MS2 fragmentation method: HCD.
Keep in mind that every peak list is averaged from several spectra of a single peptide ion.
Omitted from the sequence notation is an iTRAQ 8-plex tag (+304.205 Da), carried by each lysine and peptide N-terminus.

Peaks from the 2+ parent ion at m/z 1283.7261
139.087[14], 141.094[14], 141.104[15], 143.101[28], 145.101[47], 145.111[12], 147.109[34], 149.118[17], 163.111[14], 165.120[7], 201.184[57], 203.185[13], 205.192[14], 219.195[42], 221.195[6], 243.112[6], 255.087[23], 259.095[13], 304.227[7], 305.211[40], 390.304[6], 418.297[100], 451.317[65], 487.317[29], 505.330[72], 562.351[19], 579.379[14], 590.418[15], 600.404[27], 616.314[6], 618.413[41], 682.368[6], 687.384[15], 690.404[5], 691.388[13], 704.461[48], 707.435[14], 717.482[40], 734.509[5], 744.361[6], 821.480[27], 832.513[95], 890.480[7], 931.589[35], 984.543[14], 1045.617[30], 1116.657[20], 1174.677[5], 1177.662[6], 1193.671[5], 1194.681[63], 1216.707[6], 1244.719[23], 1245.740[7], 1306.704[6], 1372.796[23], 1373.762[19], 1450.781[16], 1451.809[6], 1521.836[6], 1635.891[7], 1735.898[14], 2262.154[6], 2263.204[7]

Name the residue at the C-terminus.
Lysine, i.e. K.

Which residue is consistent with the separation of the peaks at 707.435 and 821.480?
gap=114.045; residue=asparagine (N); residue mass=114.043

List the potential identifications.
LSIVDVNAGAQPLYNQQK (prob. 0.99)

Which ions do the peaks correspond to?
b1 at 418.297, b5 at 832.513, b2 at 505.330, y1 at 451.317, y7 at 1194.681, b3 at 618.413, b4 at 717.482, intact tag at 305.211, b6 at 931.589, b7 at 1045.617, b2-H2O at 487.317, y4 at 821.480, b3-H2O at 600.404, b10 at 1244.719, b8 at 1116.657, y2-NH3 at 562.351, a3 at 590.418, y2 at 579.379, y3 at 707.435, y5 at 984.543, b10 isotope at 1245.740, y12 at 1635.891, y7-NH3 at 1177.662, a1 at 390.304, y11 at 1521.836, internal PLYNQ at 616.314, a10 at 1216.707, b12-H2O at 1451.809, internal NQ at 243.112, internal PLYNQQ at 744.361, y3-NH3 at 690.404

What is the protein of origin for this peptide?
Asparagine synthetase B [glutamine-hydrolyzing] (asnB, P22106), residues 51 to 68.

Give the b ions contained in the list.
b1, b2, b3, b4, b5, b6, b7, b8 and b10.

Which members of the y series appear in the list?
y1, y2, y3, y4, y5, y7, y11 and y12.